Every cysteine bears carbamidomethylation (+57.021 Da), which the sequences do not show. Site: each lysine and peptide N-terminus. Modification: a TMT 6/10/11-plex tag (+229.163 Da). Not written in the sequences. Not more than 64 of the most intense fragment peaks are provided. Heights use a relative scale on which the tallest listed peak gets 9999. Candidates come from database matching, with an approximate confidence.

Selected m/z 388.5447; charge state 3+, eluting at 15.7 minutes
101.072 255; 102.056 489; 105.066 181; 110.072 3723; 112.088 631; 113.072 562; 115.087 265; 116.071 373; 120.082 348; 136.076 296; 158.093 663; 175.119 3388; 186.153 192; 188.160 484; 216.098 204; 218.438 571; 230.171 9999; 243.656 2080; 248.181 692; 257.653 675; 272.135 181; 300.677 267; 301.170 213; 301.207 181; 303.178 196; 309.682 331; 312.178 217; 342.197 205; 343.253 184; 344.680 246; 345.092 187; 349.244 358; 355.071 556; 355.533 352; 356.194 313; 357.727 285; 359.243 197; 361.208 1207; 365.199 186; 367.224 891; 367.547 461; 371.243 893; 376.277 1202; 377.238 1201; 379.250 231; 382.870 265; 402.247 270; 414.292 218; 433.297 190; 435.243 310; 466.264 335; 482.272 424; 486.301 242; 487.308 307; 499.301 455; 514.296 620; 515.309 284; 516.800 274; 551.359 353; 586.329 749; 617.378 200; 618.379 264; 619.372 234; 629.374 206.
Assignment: FHSQLM(ox)R (very likely, 95%)
Modified residues: oxidation on M6
Elemental formula: C48[13C]4H83N14[15N]O13S
Explained intensity: 59%
Bonds covered: 5 of 6
Source protein: Signal recognition particle 9 kDa protein (Srp9, A6JGK9)
Taxon: Rattus norvegicus
Observed mass: 1162.612 Da
Residues whose order the peaks leave open: L5-M6
Annotation:
101.072: immonium Q
110.072: immonium H
112.088: immonium R-NH3
120.082: immonium F
158.093: y1-NH3
175.119: y1
230.171: intact tag
257.653: b2²⁺
301.170: b3²⁺
349.244: a1
356.194: b4-H2O²⁺
365.199: b4²⁺
371.243: y3-CH4SO
377.238: b1
382.870: prec-NH3³⁺
435.243: y3
486.301: a2
499.301: y4-CH4SO
514.296: b2
586.329: y5-CH4SO

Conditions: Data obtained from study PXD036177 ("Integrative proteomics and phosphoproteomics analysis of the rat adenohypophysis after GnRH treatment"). The biological source of the sample is Rattus norvegicus. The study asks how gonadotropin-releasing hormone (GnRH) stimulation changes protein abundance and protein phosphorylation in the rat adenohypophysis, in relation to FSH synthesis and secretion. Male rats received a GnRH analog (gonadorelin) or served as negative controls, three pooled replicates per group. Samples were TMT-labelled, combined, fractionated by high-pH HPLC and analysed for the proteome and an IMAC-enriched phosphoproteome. Experimental condition: material: adenohypophysis; multiplexed conditions: negative control and GnRH (gonadorelin) treated. The digestion used trypsin. Instrument = Q Exactive HF; fragmentation = HCD.